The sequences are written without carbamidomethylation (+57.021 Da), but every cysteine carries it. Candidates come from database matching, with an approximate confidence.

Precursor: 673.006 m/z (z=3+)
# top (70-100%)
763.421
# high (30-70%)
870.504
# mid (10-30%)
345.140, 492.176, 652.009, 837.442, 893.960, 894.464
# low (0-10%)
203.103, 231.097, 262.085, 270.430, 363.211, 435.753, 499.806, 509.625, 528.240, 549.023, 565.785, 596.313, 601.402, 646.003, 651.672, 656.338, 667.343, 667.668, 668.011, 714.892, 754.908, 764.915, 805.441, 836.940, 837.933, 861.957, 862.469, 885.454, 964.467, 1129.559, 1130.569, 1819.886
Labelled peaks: y5 = 601.402, y8 +PGD = 870.504, y8 2+ = 435.753, y9 2+ +K = 499.806, y14 2+ = 714.892, y15 2+ +P = 763.421, y16 2+ +M(ox) = 836.940, y17 2+ +N = 893.960, y17 3+ = 596.313, b2 +TE = 231.097, b3 +N = 345.140, b4 +M(ox) = 492.176, y15-NH3 2+ = 754.908, y17-CH4SO 2+ = 861.957, y17-NH3 2+ = 885.454, a2 = 203.103, precursor-CH4SO 3+ = 651.672, internal NM(ox) = 262.085, internal PSGSAQ = 528.240, precursor-CH4SO 3+ 13C = 652.009, y17 2+ 13C = 894.464
Sequence: TENM(ox)PSGSAQKPGDVLITR
Confidence in the match: 0.90
Chemical formula: C83H141N25O31S
Theoretical neutral mass: 2015.9946 Da
Intensity explained: 75%
Protein: Probable cytosol aminopeptidase (pepA, A0A0D8FY16)
Protein positions: 275-293
Protein's organism: Ferrimicrobium acidiphilum
Residues the ladder does not order: T1-E2, S6-Q10, P12-D14, V15-R19

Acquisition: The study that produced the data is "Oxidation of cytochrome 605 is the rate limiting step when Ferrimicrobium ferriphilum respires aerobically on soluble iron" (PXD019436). Sample: Ferrimicrobium acidiphilum DSM 19497. Conditions of this sample: strain: DSM 19497; material: cells. Peptides were produced with trypsin as the protease. Note that the data were acquired on Orbitrap Fusion with HCD fragmentation.